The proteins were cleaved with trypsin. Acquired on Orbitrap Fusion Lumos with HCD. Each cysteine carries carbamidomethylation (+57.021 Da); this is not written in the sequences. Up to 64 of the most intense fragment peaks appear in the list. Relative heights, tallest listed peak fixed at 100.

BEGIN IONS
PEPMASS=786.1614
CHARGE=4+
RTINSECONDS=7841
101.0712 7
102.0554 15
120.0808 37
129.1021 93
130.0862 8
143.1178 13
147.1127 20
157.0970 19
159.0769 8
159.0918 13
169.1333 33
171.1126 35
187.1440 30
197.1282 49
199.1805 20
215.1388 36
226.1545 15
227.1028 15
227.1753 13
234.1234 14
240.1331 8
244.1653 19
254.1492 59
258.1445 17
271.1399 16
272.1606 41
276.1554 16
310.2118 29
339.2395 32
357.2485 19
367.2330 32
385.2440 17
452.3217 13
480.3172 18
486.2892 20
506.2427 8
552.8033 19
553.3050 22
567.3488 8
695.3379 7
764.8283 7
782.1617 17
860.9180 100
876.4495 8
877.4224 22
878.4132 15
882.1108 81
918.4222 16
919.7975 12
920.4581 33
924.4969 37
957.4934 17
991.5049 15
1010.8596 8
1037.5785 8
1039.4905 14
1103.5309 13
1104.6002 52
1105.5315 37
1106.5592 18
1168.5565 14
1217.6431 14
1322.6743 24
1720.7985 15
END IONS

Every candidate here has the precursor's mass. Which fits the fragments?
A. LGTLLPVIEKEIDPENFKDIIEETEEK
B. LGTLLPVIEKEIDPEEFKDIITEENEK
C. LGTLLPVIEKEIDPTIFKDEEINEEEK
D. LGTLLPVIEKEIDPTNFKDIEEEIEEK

LGTLLPVIEKEIDPENFKDIIEETEEK (A).

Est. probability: 90%
Marked peaks:
| m/z | ion |
|---|---|
| 147.1127 | y1 |
| 276.1554 | y2 |
| 506.2427 | y4 |
| 877.4224 | y7 |
| 1105.5315 | y9 |
| 1720.7985 | y14 |
| 860.9180 | y14(2+) |
| 918.4222 | y15(2+) |
| 1039.4905 | y17(2+) |
| 1103.5309 | y18(2+) |
| 1322.6743 | y22(2+) |
| 882.1108 | y22(3+) |
| 919.7975 | y23(3+) |
| 957.4934 | y24(3+) |
| 171.1126 | b2 |
| 272.1606 | b3 |
| 385.2440 | b4 |
| 129.1021 | y1-H2O |
| 130.0862 | y1-NH3 |
| 258.1445 | y2-H2O |
| 254.1492 | b3-H2O |
| 367.2330 | b4-H2O |
| 480.3172 | b5-H2O |
| 143.1178 | a2 |
| 244.1653 | a3 |
| 357.2485 | a4 |
| 159.0769 | internal-GT |
| 169.1333 | internal-PV-CO |
| 187.1440 | internal-TL-CO |
| 197.1282 | internal-PV |
| 199.1805 | internal-LL-CO |
| 215.1388 | internal-TL |
| 227.1028 | internal-PE |
| 227.1753 | internal-LL |
| 310.2118 | internal-LPV |
| 567.3488 | internal-PVIEK |
| 102.0554 | imm(E) |
| 120.0808 | imm(F) |